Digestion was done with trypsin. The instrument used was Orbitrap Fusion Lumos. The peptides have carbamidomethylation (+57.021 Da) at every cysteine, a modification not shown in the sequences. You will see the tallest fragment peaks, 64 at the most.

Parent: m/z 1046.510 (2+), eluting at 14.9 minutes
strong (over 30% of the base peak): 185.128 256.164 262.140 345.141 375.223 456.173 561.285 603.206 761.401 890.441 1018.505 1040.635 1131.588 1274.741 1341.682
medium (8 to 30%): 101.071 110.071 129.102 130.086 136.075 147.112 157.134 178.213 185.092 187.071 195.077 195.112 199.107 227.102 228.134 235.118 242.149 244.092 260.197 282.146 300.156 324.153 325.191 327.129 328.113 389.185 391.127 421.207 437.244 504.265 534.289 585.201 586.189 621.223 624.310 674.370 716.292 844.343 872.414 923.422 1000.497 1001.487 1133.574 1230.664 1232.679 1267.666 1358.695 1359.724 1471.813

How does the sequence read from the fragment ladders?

Precursor at m/z 1046.510 and 2+, hence neutral mass 2091.005 Da.

y series, reading in from the C-terminus, initial value water plus a proton (19.018):
y1 147.112: +128.094 = K
y2 262.140: +115.028 = D
y3 375.223: +113.083 = L/I
y4 504.265: +129.042 = E
y5 561.285: +57.020 = G
y6 674.370: +113.085 = L/I
y7 761.401: +87.031 = S
y8 890.441: +129.040 = E
y9 1018.505: +128.064 = Q
y10 1131.588: +113.083 = L/I
y11 1230.664: +99.076 = V
y13 1471.813: +241.149 = a gap consistent with L/I + Q
What is left from the last y ion to MH+: 620.20 = a stretch that the mass alone does not identify

Together the steps give [620.20 Da][241.149 Da]VLQESLGELDK, with each open stretch written as its mass. L is written for L/I.

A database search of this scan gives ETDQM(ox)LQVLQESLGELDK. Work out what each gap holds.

ETDQM(ox) accounts for the 620.20 gap (calc. 620.211).
LQ accounts for the 241.149 gap (calc. 241.143).
Total: 2091.004 Da calculated, 2091.005 Da from the precursor.

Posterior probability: 99%
Peak labels: 147.112 (y1 +K) | 262.140 (y2 +D) | 375.223 (y3 +L) | 504.265 (y4 +E) | 561.285 (y5 +G) | 674.370 (y6 +L) | 761.401 (y7 +S) | 890.441 (y8 +E) | 1018.505 (y9 +Q) | 1131.588 (y10 +L) | 1230.664 (y11 +V) | 1358.695 (y12 +Q) | 1471.813 (y13 +L) | 621.223 (b5) | 129.102 (y1-H2O) | 130.086 (y1-NH3) | 1000.497 (y9-H2O) | 1001.487 (y9-NH3) | 1341.682 (y12-NH3) | 328.113 (b3-H2O) | 456.173 (b4-H2O) | 603.206 (b5-H2O) | 716.292 (b6-H2O) | 844.343 (b7-H2O) | 187.071 (int(GE)) | 228.134 (int(QV)) | 242.149 (int(LQ)) | 244.092 (int(DQ)) | 282.146 (int(LGE-H2O)) | 300.156 (int(LGE)) | 327.129 (int(TDQ-H2O)) | 345.141 (int(TDQ)) | 389.185 (int(QM(ox)L)) | 391.127 (int(DQM(ox))) | 101.071 (immonium Q)